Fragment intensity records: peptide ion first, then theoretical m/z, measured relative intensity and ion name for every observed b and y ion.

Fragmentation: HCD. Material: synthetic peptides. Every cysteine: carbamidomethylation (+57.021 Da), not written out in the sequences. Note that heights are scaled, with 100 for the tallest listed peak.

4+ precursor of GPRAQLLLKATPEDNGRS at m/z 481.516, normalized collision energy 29
106.050	3	y1
155.081	1	b2
217.111	2	y4 2+
255.643	8	b5 2+
262.151	2	y2
274.625	3	y5 2+
311.183	2	b3
312.185	19	b6 2+
319.172	29	y3
368.727	12	b7 2+
382.220	2	b4
383.908	4	b11 3+
387.672	15	y7 2+
416.259	3	b12 3+
425.269	3	b8 2+
433.215	52	y4
489.316	3	b9 2+
510.278	27	b5
524.835	15	b10 2+
537.762	10	y10 2+
548.242	84	y5
575.359	100	b11 2+
590.327	2	y16 3+
594.304	17	y11 2+
623.362	43	b6
623.885	2	b12 2+
650.846	12	y12 2+
677.285	13	y6
688.406	10	b13 2+
707.388	4	y13 2+
736.446	14	b7
745.920	9	b14 2+
774.338	11	y7
849.531	15	b8
875.385	4	y8
946.422	6	y9
977.625	1	b9

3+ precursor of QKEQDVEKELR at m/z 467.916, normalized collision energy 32
175.119	28	y1
273.174	25	y4 2+
288.203	39	y2
315.148	2	b5 2+
337.695	10	y5 2+
386.203	5	b3
387.229	49	y6 2+
417.246	82	y3
444.743	20	y7 2+
508.772	15	y8 2+
514.262	3	b4
545.341	100	y4
573.293	47	y9 2+
629.289	4	b5
637.341	17	y10 2+
674.383	84	y5
773.452	17	y6
888.479	15	y7
1016.537	3	y8

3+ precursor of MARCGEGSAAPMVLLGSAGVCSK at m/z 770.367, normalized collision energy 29
147.113	6	y1
234.145	6	y2
394.175	22	y3
425.171	2	b8 2+
460.689	6	b9 2+
493.244	7	y4
496.208	9	b10 2+
544.734	19	b11 2+
550.265	24	y5
610.254	26	b12 2+
621.302	16	y6
659.789	34	b13 2+
708.334	21	y7
716.331	11	b14 2+
765.356	100	y8
772.873	1	b15 2+
801.383	2	b16 2+
849.334	2	b8
878.440	37	y9
920.371	9	b9
1090.593	7	y11
1219.502	11	b12
1318.570	14	b13
1431.654	5	b14

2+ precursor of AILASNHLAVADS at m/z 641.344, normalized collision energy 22
106.050	14	y1
185.128	78	b2
221.077	94	y2
292.114	53	y3
298.213	48	b3
354.195	1	b7 2+
369.250	20	b4
391.182	35	y4
410.737	2	b8 2+
446.256	21	b9 2+
456.282	3	b5
462.219	4	y5
492.741	1	y10 2+
495.790	43	b10 2+
531.309	18	b11 2+
549.283	33	y11 2+
575.304	2	y6
588.822	39	b12 2+
605.825	2	y12 2+
707.383	11	b7
712.362	3	y7
820.468	14	b8
826.405	6	y8
891.505	78	b9
913.437	25	y9
984.474	40	y10
990.573	100	b10
1061.610	58	b11
1097.559	42	y11
1176.637	6	b12

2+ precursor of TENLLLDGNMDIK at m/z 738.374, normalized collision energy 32
147.113	11	y1
231.098	54	b2
260.197	18	y2
339.168	3	y6 2+
345.140	75	b3
375.224	12	y3
453.223	2	y8 2+
458.225	34	b4
506.264	8	y4
571.309	9	b5
620.307	6	y5
677.329	44	y6
684.393	2	b6
792.356	59	y7
905.440	100	y8
1018.524	76	y9
1131.608	17	y10
1245.651	19	y11

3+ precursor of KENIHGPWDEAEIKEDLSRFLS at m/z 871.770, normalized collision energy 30
106.050	5	y1
110.071	15	Imm-H
219.134	10	y2
258.145	10	b2
372.188	9	b3
485.272	18	b4
522.303	8	y4
539.259	19	b9 2+
547.796	45	y9 2+
603.781	17	b10 2+
604.338	28	y10 2+
609.336	20	y5
622.331	58	b5
639.299	31	b11 2+
679.352	13	b6
703.820	95	b12 2+
722.420	34	y6
760.362	38	b13 2+
768.899	23	y13 2+
824.410	15	b14 2+
837.446	58	y7
888.931	13	b15 2+
946.445	20	b16 2+
966.489	100	y8
967.978	26	y16 2+
996.489	68	y17 2+
1002.987	7	b17 2+
1065.019	71	y18 2+
1077.511	19	b9
1094.584	59	y9
1121.561	9	y19 2+
1206.554	10	b10
1207.668	16	y10
1336.711	8	y11
1406.634	12	b12

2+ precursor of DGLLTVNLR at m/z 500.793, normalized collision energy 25
173.056	5	b2
175.119	2	y1
251.161	1	y4 2+
286.140	66	b3
288.203	2	y2
301.685	1	y5 2+
358.227	6	y6 2+
399.224	9	b4
402.246	11	y3
414.769	1	y7 2+
443.279	1	y8 2+
500.271	4	b5
501.314	33	y4
599.340	1	b6
602.362	100	y5
713.383	1	b7
715.446	77	y6
826.467	1	b8
828.530	2	y7
885.552	1	y8

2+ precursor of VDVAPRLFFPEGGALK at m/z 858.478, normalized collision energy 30
147.113	32	y1
215.103	8	b2
260.197	27	y2
314.171	15	b3
331.234	5	y3
385.208	4	b4
388.255	5	y4
445.277	23	y5
574.320	2	y6
638.362	2	b6
666.377	14	y12 2+
671.372	26	y7
693.364	12	b13 2+
701.896	8	y13 2+
728.883	5	b14 2+
751.430	100	y14 2+
808.943	6	y15 2+
818.441	8	y8
898.515	11	b8
965.509	3	y9
1045.583	50	b9
1271.678	20	b11
1328.700	5	b12
1331.747	11	y12
1385.721	13	b13
1402.784	3	y13
1456.758	27	b14
1569.842	12	b15

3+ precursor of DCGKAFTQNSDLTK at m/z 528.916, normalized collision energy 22
147.113	2	y1
248.160	2	y2
276.065	20	b2
333.086	1	b3
339.177	2	y6 2+
340.147	2	b6 2+
361.245	2	y3
390.671	7	b7 2+
403.206	5	y7 2+
453.730	6	y8 2+
454.700	7	b8 2+
461.181	1	b4
476.271	3	y4
511.722	3	b9 2+
527.264	1	y9 2+
532.218	2	b5
555.238	1	b10 2+
562.783	1	y10 2+
563.304	12	y5
612.751	1	b11 2+
626.830	2	y11 2+
655.341	100	y12 2+
669.293	1	b12 2+
677.346	36	y6
679.287	7	b6
719.817	1	b13 2+
735.356	2	y13 2+
780.334	6	b7
805.405	9	y7
906.453	3	y8
908.393	3	b8
1053.521	1	y9
1124.558	1	y10

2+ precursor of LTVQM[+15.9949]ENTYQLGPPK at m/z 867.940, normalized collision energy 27
147.113	1	y1
215.139	23	b2
244.166	10	y2
314.207	2	b3
341.218	85	y3
398.240	100	y4
442.266	15	b4
511.324	41	y5
589.301	10	b5
639.382	27	y6
647.311	10	y11 2+
711.340	55	y12 2+
718.344	6	b6
760.874	33	y13 2+
802.446	28	y7
811.398	9	y14 2+
832.387	6	b7
903.493	27	y8
933.435	4	b8
1017.536	42	y9
1096.498	4	b9
1146.579	64	y10
1224.557	6	b10
1293.614	77	y11
1337.641	7	b11
1394.662	6	b12
1421.673	25	y12
1520.741	10	y13

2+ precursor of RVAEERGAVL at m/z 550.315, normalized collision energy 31
132.102	24	y1
231.170	31	y2
256.177	8	b2
327.214	8	b3
371.204	77	b6 2+
399.714	10	b7 2+
435.233	40	b8 2+
456.257	99	b4
484.767	100	b9 2+
515.330	35	y5
585.299	44	b5
644.373	100	y6
773.415	13	y7
844.452	75	y8
943.521	91	y9